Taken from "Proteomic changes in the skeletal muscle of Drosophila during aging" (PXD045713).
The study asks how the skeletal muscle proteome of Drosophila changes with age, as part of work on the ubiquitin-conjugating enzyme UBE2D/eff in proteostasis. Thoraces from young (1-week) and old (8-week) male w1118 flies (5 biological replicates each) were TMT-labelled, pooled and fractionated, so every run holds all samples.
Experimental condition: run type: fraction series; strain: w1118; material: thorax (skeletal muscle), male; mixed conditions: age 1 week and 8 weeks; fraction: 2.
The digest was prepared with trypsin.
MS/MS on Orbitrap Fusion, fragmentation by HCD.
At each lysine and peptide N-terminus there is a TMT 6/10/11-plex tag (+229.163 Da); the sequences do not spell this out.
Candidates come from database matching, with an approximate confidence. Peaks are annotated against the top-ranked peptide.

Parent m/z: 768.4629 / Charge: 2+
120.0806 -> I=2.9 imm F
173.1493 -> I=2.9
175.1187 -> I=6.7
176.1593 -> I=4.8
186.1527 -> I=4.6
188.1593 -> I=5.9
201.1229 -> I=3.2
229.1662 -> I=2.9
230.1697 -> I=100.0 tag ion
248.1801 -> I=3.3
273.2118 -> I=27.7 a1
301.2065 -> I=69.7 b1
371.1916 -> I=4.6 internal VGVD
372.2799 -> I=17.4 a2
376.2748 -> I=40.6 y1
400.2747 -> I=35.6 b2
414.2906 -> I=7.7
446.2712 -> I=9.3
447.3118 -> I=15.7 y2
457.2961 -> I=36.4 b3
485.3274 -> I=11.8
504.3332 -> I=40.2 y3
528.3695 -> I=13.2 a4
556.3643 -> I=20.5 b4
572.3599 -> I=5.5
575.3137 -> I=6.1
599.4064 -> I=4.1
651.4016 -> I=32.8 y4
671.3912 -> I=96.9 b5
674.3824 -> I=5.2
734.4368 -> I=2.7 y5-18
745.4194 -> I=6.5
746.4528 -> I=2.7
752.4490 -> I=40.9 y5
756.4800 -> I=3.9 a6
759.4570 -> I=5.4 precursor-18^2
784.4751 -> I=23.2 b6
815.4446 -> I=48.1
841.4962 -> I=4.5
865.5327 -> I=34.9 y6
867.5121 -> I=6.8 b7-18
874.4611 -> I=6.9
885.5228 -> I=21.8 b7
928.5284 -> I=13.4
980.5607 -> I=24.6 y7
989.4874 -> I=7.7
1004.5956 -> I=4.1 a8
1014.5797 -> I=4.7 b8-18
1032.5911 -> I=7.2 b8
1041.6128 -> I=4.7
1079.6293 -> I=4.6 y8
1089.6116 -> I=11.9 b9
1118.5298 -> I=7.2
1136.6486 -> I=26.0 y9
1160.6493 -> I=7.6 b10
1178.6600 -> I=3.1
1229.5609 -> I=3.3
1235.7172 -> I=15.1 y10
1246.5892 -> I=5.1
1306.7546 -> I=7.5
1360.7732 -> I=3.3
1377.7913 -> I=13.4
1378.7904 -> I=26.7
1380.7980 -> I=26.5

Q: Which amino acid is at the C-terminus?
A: It is lysine (K).

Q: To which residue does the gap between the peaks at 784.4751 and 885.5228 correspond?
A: Here the gap is 101.0477, a match for threonine (T) with its residue mass of 101.0477.

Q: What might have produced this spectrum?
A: AVGVDITFGAK
Reliability: confident

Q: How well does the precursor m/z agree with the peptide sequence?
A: m/z calculated: 768.4635. Resulting error: -0.8 ppm.

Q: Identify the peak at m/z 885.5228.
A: For m/z 885.5228, the assignment is b7: the first 7 residues (AVGVDIT), charge 1+.

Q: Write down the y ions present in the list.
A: y1, y2, y3, y4, y5, y6, y7, y8, y9 and y10.

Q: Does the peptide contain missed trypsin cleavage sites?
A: None.